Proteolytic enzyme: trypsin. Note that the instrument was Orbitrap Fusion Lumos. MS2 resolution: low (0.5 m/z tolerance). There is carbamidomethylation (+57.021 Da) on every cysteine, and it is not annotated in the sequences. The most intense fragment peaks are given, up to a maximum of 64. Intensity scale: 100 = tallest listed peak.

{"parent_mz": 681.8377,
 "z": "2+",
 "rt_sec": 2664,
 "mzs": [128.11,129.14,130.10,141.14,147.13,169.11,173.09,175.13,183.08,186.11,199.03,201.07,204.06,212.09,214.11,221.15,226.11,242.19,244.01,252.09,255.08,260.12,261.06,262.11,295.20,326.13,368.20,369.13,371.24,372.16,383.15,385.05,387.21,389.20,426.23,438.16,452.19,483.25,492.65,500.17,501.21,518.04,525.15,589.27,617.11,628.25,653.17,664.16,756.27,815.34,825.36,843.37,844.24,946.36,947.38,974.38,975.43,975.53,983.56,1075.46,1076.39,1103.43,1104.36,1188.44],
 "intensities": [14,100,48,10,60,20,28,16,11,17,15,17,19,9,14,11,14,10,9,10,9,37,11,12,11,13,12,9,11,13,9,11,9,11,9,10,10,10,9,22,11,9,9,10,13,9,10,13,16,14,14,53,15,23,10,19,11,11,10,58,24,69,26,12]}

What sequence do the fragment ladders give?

The precursor m/z of 681.8377 at charge 2+ translates to a neutral mass of 1361.661 Da.

Take water plus a proton (19.018) as the start and read the y series from the C-terminus:
y1 147.13: +128.11 = K/Q
y2 260.12: +112.99 = L/I
y3 389.20: +129.08 = E
y? 664.16: +274.96 = a gap that fits C(+57.02) + D, or F + K/Q, or K/Q + M(+15.99) (order open)
From the final y ion to the whole peptide (MH+): 698.51 = residues left unassigned

We read the b series from the N-terminus, starting from a proton (1.007):
b? 385.05: +384.04 = residues left unassigned
b? 500.17: +115.12 = D
b? 628.25: +128.08 = K/Q
b? 756.27: +128.02 = a gap that fits K/Q, or A + G (order open)
b? 843.37: +87.10 = S
b? 974.38: +131.01 = M
b? 1103.43: +129.05 = E
Delta (MH+ - H2O - last b): 241.23 = a gap that fits K/Q + L/I (order open)

Given the precursor mass, the b ion at 628.25 and the y ion at 664.16 break bonds that are 71.27 apart: A
Given the precursor mass, the b ion at 756.27 and the y ion at 664.16 break bonds that are 56.75 apart: G

Sequence with mass gaps: {384.04}D(K/Q)AGSMEL(K/Q). Read L as L or I.

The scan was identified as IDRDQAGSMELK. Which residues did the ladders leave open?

- IDR: calculated 384.212, observed 384.04
Total: 1361.661 Da calculated, 1361.661 Da from the precursor.

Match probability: 99%
Peak identities: y1-H2O at 129.14; y1 at 147.13; a2 at 201.07; y2 at 260.12; b3-NH3 or y7(2+) at 368.20; y3-NH3 at 372.16; b3 at 385.05; y3 at 389.20; b4-NH3 at 483.25; b4 at 500.17; y5-H2O at 589.27; b5 at 628.25; y6 at 664.16; b7 at 756.27; a8 at 815.34; b8-H2O at 825.36; b8 at 843.37; b8 iso1 at 844.24; a9 at 946.36; b9 at 974.38; b9 iso1 at 975.43; a10 at 1075.46; b10 at 1103.43; b10 iso1 at 1104.36